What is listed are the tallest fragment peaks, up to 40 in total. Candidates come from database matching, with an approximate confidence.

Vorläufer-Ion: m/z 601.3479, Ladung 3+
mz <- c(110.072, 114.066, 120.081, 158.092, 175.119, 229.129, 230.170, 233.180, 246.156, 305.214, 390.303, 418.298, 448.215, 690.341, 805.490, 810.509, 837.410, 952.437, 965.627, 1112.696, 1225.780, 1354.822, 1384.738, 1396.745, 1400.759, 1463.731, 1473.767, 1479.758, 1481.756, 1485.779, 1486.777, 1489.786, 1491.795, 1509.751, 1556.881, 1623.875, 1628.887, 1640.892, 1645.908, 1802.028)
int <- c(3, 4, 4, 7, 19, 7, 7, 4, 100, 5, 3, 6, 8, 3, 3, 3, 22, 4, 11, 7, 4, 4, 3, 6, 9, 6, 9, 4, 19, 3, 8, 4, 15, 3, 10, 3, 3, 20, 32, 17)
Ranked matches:
1) (tmtpro)-LK(tmtpro)DFLESDAR | 0.99
Modifications: a TMTpro tag on the N-terminus and a TMTpro tag on K2; Molecular formula: C68[13C]14H134N16[15N]4O24; Theoretical neutral mass: 1801.0231 Da; Error: -0.7 ppm; Matched intensity: 59%; Protein match: Glutathione S-transferase (GSTP1, A0A9F2WHP1); Position in protein: 191-200; Precursor neutral mass: 1801.022 Da; Cleavage: one end was not made by the enzyme
Peak annotations: 120.081 [immonium F]; 158.092 [y1-NH3]; 175.119 [y1]; 229.129 [y2-NH3]; 246.156 [y2]; 305.214 [whole tag]; 390.303 [a1]; 418.298 [b1]; 448.215 [y4]; 690.341 [y6]; 837.410 [y7]; 952.437 [y8]; 965.627 [b3]; 1112.696 [b4]; 1225.780 [b5]; 1354.822 [b6]; 1384.738 [y9]; 1556.881 [b8]; 1802.028 [precursor]

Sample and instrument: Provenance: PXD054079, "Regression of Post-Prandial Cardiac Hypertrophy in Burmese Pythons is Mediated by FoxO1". Species: Python bivittatus. Conditions of this sample: material: heart ventricle tissue; mixed: pooled feeding timepoints (TMT multiplex). Proteins were digested with trypsin. Spectrometer: Q Exactive HF-X. Note that fragments of known charge are reported as if singly charged.